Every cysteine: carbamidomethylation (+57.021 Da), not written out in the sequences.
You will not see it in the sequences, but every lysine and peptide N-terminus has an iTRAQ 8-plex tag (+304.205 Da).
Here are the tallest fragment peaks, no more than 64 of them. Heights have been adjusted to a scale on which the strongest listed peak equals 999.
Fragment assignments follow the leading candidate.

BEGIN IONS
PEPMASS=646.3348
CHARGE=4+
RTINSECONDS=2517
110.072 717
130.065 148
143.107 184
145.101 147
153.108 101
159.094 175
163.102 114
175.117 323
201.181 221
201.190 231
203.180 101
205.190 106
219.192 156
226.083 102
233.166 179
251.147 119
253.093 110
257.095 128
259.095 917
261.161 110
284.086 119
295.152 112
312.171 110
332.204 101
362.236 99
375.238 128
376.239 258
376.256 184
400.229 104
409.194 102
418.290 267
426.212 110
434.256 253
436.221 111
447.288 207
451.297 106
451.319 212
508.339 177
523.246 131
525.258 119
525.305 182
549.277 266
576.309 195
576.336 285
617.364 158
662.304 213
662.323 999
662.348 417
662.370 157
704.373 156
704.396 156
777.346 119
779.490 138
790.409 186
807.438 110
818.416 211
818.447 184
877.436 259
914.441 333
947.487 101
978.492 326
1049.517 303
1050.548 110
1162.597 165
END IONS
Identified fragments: 110.072 Imm-H | 175.117 y_1 | 295.152 y_2-NH3 | 376.256 b_1 | 409.194 y_3-NH3 | 447.288 b_2 | 525.258 y_10 2+ | 576.336 b_3 | 662.348 y_5 | 704.396 b_5 | 790.409 y_7 | 818.416 b_6 | 818.447 y_16 2+ | 877.436 y_8 | 947.487 b_7 | 978.492 y_9 | 1049.517 y_10 | 1162.597 y_11
Possible identities:
1. AAEAGNEAAALFLATSGAHVNHR	almost certain, 99%
Theoretical neutral mass: 2581.3304 Da | Explained intensity: 33% | Bond coverage: 13 of 22 | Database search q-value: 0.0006 | Observed mass: 2581.310 Da

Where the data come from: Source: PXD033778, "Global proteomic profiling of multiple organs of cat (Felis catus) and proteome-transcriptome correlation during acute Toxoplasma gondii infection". The sample under study is from Felis catus. The sample: time: 7 days post-infection. Proteolytic enzyme: trypsin. Instrument of acquisition: TripleTOF 5600.